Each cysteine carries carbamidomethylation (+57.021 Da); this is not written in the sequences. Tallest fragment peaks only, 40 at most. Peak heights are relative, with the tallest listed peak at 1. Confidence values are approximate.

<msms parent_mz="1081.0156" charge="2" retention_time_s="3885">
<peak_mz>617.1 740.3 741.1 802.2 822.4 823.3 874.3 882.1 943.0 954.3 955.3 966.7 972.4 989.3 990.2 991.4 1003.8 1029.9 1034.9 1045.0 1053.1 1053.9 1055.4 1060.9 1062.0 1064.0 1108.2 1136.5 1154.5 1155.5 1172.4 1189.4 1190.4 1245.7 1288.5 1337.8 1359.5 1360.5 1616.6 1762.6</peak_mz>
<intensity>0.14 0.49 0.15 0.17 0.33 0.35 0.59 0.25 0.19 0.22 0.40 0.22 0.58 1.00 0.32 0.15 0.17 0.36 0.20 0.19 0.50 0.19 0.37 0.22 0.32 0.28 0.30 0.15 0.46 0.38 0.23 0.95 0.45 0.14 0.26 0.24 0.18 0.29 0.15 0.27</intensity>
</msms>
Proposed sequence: DITANTWAVTVDPCPSTNAK
Assignment confidence: 90%
Molecular formula: C92H145N25O33S
Theoretical neutral mass: 2160.0157 Da
Mass error: +0.4 ppm
Cleavages seen: 7 of 19
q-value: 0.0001
Residues whose order the peaks leave open: D1-I2, T3-W7, T10-V11, P13-C14, P15-K20
Assigned peaks:
- 617.1: y6
- 802.2: b7
- 874.3: y8
- 954.3: b9-18
- 955.3: b9-17
- 966.7: y18^2
- 972.4: b9
- 989.3: y9
- 990.2: y9 13C
- 1055.4: b10-18
- 1154.5: b11-18
- 1155.5: b11-18 13C
- 1172.4: b11
- 1189.4: y11
- 1190.4: y11 13C
- 1288.5: y12
- 1359.5: y13

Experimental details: The protease here was trypsin. The spectra were recorded with CID fragmentation. Expect fragment mass errors of up to 0.5 m/z.